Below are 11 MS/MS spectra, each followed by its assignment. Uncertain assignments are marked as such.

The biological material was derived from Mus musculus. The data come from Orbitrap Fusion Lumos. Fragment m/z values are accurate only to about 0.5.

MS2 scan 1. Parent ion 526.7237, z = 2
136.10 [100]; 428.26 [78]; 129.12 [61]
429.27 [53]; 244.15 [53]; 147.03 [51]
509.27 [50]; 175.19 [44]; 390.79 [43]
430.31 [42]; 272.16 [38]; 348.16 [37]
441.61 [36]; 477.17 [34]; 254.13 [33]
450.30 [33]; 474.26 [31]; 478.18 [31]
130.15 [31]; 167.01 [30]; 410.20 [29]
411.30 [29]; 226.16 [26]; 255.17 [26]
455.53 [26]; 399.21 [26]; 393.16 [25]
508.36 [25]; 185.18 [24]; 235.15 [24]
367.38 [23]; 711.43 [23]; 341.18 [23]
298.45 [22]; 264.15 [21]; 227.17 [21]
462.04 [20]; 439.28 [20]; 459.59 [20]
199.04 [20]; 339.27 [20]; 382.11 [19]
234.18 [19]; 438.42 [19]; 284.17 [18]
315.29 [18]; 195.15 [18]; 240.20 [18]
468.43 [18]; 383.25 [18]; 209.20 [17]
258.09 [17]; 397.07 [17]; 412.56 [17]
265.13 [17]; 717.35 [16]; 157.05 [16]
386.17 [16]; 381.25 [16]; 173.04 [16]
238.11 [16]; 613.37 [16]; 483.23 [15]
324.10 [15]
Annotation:
y2 +PR	272.16
y7	711.43
b4	439.28
y2-H2O	254.13
b3-H3PO4	244.15
b3-H2O	324.10
b4-H3PO4	341.18
b5-H3PO4	428.26
a2	147.03
b2-H2O or y1-H2O	157.05
y1 or b2	175.19
Best candidate: SSS[Phospho]PSPASPR
How sure: low
Other contenders: SS[Phospho]SPSPASPR - very low; S[Phospho]SSPSPASPR - very low; SSSPS[Phospho]PASPR - very low
Precursor neutral mass: 1051.433 Da

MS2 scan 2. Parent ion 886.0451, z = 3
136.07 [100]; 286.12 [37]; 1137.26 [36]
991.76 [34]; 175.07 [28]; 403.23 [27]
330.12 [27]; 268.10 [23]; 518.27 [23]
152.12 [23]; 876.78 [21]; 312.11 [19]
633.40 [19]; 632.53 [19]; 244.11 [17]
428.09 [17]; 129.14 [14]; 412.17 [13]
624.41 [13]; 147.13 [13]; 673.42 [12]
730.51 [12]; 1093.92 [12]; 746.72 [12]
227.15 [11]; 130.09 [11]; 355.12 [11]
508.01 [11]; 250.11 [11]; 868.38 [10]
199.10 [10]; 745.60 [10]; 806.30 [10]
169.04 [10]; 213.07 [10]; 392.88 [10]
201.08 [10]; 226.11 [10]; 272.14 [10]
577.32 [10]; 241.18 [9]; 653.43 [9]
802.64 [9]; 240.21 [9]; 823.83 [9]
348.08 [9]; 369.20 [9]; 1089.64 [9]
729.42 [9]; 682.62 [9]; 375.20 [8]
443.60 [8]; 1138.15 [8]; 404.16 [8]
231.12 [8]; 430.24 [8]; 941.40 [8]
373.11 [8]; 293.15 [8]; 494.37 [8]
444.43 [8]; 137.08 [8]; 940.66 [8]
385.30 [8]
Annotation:
y1 +R	175.07
y3 +LD	403.23
y4 +D	518.27
y5 +D	633.40
y6 +P	730.51
y11 2+	682.62
y12 2+ +Q	746.72
y15 2+ +EFI	941.40
y16 2+ +T	991.76
y18 2+ +GF	1093.92
y19 2+ +S	1137.26
y2-H2O	272.14
y3-H2O	385.30
b3-H3PO4	286.12
b4-H3PO4	373.11
b5-H3PO4	430.24
b6-H3PO4	577.32
a2	227.15
y14 2+ or b15-H2O 2+	876.78
imm(Y)	136.07
y3 13C	404.16
Best candidate: S[Phospho]SESGFTEFIQYQADRPDDLDR
How sure: low
Other contenders: SS[Phospho]ESGFTEFIQYQADRPDDLDR - very low; SSES[Phospho]GFTEFIQYQADRPDDLDR - very low
Precursor neutral mass: 2655.113 Da

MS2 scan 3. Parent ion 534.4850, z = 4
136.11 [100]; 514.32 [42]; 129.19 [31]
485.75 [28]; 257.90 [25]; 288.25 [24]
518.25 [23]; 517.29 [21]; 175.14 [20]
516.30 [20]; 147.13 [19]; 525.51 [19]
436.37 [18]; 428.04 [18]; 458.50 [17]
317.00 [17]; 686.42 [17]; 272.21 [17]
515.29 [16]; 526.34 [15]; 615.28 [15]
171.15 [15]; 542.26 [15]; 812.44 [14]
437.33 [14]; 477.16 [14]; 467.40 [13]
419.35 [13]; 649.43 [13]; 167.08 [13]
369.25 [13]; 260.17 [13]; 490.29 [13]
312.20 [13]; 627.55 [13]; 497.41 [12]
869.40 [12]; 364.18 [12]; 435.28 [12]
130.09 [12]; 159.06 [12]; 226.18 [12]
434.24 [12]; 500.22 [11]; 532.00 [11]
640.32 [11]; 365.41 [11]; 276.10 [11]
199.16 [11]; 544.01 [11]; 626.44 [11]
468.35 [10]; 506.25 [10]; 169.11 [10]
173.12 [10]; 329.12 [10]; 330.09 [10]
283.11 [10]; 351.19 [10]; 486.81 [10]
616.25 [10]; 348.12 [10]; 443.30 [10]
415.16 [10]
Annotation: -
Best candidate: unidentified
Precursor neutral mass: 2133.911 Da

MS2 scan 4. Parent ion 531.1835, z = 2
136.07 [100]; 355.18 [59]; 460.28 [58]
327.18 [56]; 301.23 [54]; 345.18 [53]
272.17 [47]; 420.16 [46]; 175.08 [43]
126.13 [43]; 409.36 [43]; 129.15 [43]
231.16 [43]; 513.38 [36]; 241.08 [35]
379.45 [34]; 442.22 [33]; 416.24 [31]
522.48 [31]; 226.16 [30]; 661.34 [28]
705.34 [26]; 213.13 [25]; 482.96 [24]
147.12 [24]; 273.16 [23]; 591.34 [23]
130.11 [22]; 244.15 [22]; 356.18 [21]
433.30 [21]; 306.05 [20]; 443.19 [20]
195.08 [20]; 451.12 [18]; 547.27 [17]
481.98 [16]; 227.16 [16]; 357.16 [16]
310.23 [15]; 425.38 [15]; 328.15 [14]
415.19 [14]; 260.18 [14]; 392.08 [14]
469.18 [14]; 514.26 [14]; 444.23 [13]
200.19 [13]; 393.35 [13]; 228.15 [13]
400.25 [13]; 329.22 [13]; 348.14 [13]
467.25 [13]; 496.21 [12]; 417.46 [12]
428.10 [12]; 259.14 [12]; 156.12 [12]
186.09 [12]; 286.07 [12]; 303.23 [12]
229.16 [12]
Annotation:
y1 +R	175.08
b2 +EE	259.14
y2-H3PO4	244.15
y4-H3PO4	460.28
y5-H3PO4	591.34
y6-H3PO4	705.34
b2-H2O	241.08
b3-H2O	355.18
a2	231.16
a3 or y3-H3PO4	345.18
precursor-H2O 2+	522.48
Best candidate: EENMDTS[Phospho]R
How sure: medium
Other contenders: EENMDT[Phospho]SR - very low
Precursor neutral mass: 1060.352 Da

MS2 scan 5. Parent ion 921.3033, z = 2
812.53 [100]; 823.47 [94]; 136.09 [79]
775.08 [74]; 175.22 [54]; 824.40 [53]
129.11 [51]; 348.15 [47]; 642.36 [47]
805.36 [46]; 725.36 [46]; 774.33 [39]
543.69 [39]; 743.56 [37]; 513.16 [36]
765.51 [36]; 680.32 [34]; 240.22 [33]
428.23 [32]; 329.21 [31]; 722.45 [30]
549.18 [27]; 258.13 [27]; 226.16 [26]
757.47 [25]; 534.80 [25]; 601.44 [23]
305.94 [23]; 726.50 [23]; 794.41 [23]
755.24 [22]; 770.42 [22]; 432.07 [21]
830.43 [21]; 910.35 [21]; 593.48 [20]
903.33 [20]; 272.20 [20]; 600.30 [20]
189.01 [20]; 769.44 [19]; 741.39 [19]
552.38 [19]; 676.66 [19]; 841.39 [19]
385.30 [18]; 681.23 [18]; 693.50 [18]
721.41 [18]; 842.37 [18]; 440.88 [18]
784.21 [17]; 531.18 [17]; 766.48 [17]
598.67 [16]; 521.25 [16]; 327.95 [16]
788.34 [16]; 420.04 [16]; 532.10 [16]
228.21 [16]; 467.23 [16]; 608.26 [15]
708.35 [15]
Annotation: -
Best candidate: no reliable match
Precursor neutral mass: 1840.592 Da

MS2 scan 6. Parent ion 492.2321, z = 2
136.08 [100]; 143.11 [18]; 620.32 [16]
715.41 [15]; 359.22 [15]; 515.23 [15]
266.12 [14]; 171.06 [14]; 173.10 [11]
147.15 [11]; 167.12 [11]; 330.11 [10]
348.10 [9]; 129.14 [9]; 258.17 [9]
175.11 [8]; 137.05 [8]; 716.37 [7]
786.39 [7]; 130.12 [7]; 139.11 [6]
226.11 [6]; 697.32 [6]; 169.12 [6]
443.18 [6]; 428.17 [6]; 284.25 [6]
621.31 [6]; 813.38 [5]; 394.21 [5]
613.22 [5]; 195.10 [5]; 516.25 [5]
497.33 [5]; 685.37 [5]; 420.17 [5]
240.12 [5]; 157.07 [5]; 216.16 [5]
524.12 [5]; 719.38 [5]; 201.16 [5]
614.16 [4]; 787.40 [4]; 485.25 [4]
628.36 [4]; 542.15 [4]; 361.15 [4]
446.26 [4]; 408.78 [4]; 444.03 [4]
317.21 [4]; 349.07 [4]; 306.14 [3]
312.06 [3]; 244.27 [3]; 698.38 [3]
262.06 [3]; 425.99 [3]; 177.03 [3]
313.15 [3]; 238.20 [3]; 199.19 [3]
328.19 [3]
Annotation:
y1 +R	175.11
y2 +S	262.06
y3 +V	361.15
y4 +T[Phospho]	542.15
y7 +SSP	813.38
b2 +AV	171.06
b3 +S	258.17
y1-H2O	157.07
y4-H2O	524.12
y6-H3PO4	628.36
y7-H3PO4	715.41
b3-H2O	240.12
a2	143.11
y7-H3PO4 13C	716.37
Best candidate: AVSSPT[Phospho]VSR
How sure: low
Other contenders: AVSS[Phospho]PTVSR - very low; AVSSPTVS[Phospho]R - very low
Precursor neutral mass: 982.450 Da

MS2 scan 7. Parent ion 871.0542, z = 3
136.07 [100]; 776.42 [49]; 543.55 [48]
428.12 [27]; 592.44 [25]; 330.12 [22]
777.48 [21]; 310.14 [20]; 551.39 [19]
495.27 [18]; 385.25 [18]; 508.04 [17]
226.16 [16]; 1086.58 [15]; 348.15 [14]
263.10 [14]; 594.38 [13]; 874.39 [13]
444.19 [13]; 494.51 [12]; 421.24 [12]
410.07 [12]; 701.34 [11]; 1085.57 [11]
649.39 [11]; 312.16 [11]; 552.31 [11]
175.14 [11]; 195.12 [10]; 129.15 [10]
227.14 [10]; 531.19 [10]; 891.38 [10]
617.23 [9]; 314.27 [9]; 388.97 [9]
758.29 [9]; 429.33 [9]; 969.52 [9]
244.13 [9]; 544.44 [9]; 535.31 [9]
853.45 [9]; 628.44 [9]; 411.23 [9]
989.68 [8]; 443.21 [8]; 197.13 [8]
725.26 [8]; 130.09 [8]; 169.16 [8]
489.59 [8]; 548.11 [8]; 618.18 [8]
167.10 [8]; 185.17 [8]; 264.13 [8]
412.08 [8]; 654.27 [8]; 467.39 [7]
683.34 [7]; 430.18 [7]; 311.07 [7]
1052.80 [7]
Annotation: -
Best candidate: not identified
Precursor neutral mass: 2610.141 Da

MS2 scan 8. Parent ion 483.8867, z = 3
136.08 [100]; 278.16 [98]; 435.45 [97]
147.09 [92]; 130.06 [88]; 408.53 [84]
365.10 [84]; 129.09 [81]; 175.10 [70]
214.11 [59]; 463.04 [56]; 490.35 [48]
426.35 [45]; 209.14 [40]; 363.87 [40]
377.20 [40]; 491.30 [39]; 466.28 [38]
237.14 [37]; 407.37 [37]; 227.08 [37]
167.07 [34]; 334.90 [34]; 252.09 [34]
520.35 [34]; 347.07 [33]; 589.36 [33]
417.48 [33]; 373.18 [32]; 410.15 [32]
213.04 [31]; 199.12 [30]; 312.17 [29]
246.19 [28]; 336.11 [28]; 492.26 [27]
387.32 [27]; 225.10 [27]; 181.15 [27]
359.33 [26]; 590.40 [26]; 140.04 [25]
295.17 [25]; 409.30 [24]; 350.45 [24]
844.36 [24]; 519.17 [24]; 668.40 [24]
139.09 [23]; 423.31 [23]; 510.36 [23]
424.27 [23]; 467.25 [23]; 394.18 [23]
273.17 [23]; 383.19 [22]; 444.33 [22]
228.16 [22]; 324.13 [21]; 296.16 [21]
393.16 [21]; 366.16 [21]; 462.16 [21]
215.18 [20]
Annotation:
y1 +K	147.09
y2 +M	278.16
y3 +V	377.20
y4 +L	490.35
y5 +V	589.36
y5 2+	295.17
y6 2+ +H	363.87
y7 2+ +S	407.37
y9 3+ +PQ	347.07
y1-H2O	129.09
Best candidate: EDS[Phospho]PQSHVLVMK
How sure: medium
Other contenders: EDSPQS[Phospho]HVLVMK - very low
Precursor neutral mass: 1448.638 Da

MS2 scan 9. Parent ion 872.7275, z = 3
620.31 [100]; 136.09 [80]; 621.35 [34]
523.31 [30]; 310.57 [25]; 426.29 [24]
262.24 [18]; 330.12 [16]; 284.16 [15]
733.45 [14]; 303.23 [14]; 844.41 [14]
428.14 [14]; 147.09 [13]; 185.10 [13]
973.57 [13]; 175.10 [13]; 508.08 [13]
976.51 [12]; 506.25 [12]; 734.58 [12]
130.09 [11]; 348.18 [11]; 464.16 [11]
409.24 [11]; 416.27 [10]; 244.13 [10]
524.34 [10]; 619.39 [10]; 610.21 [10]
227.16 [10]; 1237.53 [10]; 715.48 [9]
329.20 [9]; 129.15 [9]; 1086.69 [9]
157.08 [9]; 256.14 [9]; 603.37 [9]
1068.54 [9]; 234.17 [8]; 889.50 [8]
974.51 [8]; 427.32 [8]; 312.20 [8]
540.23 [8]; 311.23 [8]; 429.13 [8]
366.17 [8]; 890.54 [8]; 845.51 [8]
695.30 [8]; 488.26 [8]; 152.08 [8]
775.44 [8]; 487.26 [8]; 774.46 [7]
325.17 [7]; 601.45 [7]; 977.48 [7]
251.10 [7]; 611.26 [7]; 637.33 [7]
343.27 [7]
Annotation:
y1 +R	175.10
y3 +PG	329.20
y4 +P	426.29
y5 +P	523.31
y5 2+	262.24
y6 +P	620.31
y7 +I	733.45
y9 +GV	889.50
y10 +S	976.51
b2 +LA	185.10
b3 +A	256.14
b4 +S	343.27
b5 +Y	506.25
y3-NH3	312.20
y4-NH3	409.24
y7-H2O	715.48
b4-H2O	325.17
b5-H2O	488.26
a2 or y1-H2O	157.08
imm(Y)	136.09
y4 13C	427.32
y5 13C	524.34
y6 13C	621.35
y10 13C	977.48
Best candidate: LAASYSSDSENQGS[Phospho]YSGVIPPPPGR
How sure: low
Other contenders: LAASYSSDSENQGSY[Phospho]SGVIPPPPGR - very low; LAASYSSDS[Phospho]ENQGSYSGVIPPPPGR - very low; LAASYSS[Phospho]DSENQGSYSGVIPPPPGR - very low
Precursor neutral mass: 2615.161 Da

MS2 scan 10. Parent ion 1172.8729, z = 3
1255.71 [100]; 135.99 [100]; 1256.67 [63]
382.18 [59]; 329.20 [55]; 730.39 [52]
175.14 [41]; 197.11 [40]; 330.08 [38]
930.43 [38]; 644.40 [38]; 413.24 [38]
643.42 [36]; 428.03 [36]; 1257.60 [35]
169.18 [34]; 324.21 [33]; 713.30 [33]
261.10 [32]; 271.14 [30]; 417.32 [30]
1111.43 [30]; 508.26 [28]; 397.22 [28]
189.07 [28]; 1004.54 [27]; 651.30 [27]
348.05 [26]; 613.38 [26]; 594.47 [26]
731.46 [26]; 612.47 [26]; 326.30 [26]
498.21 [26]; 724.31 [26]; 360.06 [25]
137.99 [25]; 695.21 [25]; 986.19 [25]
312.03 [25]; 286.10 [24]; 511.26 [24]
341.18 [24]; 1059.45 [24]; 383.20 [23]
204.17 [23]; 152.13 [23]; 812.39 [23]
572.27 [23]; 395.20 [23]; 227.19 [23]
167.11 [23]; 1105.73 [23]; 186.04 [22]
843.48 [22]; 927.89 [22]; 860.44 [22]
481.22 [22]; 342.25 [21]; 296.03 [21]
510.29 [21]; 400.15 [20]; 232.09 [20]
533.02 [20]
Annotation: -
Best candidate: unidentified
Precursor neutral mass: 3515.597 Da

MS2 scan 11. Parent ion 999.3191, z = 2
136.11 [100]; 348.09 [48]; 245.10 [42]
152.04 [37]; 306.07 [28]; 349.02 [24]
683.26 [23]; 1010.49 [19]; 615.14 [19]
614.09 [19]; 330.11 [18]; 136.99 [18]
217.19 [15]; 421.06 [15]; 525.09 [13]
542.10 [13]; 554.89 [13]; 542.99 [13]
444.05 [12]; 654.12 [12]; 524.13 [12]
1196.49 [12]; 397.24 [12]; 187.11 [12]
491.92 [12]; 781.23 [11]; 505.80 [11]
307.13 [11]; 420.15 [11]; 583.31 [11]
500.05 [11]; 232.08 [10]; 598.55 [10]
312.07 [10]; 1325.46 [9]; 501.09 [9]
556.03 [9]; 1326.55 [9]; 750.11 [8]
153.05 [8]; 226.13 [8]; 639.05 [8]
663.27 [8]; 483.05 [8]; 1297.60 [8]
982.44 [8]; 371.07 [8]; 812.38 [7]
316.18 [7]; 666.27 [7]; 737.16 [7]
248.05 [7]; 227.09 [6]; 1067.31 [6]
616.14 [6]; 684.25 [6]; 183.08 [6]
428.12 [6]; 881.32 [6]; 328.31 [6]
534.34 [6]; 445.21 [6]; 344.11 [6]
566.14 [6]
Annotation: -
Best candidate: none found
Precursor neutral mass: 1996.624 Da